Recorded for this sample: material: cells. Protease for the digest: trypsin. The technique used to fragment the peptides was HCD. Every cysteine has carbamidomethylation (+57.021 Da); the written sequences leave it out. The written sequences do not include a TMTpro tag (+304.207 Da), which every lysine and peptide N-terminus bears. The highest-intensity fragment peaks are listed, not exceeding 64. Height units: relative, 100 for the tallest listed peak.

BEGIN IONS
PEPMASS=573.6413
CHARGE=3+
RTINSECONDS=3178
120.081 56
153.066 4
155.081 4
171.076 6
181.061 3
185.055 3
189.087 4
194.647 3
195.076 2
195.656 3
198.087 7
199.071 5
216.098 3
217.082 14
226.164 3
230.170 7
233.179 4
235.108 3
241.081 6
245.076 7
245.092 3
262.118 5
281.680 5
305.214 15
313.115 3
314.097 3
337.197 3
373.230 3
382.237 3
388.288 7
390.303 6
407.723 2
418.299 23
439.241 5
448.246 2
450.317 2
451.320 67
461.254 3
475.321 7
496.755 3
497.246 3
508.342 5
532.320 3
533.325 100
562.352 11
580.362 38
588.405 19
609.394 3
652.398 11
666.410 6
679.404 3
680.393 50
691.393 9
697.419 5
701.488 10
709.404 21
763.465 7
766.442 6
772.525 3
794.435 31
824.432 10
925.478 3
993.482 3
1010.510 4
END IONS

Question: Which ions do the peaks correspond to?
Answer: 120.081: immonium F, 189.087: int. TD-CO, 198.087: int. NT-H2O, 199.071: int. TD-H2O, 216.098: int. NT, 217.082: int. TD, 226.164: y1²⁺, 245.076: int. DE, 262.118: int. FN, 281.680: y2-H2O²⁺, 305.214: tag ion, 390.303: a1, 418.299: b1, 451.320: y1, 533.325: b2, 562.352: y2-H2O, 580.362: y2, 652.398: a3, 680.393: b3, 691.393: y3-H2O, 709.404: y3, 766.442: a4, 794.435: b4, 824.432: y4, 925.478: y5, 993.482: b6-NH3, 1010.510: b6

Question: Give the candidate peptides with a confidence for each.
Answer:
#1 LDFNTDEEK	very strong